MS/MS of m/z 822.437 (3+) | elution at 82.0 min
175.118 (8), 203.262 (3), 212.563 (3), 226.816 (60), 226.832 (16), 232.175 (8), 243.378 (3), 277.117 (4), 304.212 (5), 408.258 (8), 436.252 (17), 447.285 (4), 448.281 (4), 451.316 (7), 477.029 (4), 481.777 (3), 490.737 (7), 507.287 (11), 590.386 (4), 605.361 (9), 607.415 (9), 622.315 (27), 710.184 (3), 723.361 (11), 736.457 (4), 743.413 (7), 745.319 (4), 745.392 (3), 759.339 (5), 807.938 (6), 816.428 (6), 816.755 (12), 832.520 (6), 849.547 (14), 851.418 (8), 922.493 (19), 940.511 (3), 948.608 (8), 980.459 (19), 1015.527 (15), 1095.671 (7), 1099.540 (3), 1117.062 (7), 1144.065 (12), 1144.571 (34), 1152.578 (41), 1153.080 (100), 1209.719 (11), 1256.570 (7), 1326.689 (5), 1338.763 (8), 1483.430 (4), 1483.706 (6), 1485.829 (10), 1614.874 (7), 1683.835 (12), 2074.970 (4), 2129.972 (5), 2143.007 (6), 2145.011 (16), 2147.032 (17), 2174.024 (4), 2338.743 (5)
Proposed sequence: (tmtpro)-MADTQEFENFVLEK(tmtpro)R
How sure: firm
Chemical formula: C97[13C]14H175N23[15N]4O33S
Calculated mass: 2464.2917 Da
Cleavages seen: 14 of 14
Neutral mass: 2464.289 Da
What each peak is:
m/z 175.118: y1
m/z 277.117: EF internal
m/z 304.212: y2 2+
m/z 408.258: a1
m/z 436.252: b1
m/z 507.287: b2
m/z 590.386: y2-NH3
m/z 605.361: y7 2+
m/z 607.415: y2
m/z 622.315: b3
m/z 723.361: b4
m/z 736.457: y3
m/z 743.413: y9 2+
m/z 807.938: y10 2+
m/z 816.428: parent-H2O 3+
m/z 816.755: parent-NH3 3+
m/z 832.520: y4-NH3
m/z 849.547: y4
m/z 851.418: b5
m/z 922.493: y12 2+
m/z 948.608: y5
m/z 980.459: b6
m/z 1015.527: y14 2+
m/z 1095.671: y6
m/z 1209.719: y7
m/z 1256.570: b8
m/z 1338.763: y8
m/z 1485.829: y9
m/z 1614.874: y10

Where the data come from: Proteins were cut into peptides with trypsin. MS instrument: Orbitrap Fusion Lumos.